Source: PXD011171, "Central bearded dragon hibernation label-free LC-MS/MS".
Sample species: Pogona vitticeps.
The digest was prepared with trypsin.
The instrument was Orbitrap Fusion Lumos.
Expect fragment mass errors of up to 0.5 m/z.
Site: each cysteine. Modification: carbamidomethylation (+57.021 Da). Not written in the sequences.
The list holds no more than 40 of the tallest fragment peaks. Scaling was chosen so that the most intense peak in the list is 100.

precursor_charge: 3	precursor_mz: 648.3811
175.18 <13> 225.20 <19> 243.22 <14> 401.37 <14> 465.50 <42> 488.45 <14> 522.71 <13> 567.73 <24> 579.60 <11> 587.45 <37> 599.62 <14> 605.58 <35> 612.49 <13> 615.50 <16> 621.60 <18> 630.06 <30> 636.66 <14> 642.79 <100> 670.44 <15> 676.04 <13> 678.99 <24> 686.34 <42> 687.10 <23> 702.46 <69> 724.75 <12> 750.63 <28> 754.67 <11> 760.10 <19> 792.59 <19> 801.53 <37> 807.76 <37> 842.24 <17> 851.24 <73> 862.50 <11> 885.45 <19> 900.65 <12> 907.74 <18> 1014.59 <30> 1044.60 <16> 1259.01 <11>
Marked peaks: nothing assigned
Best match: no reliable match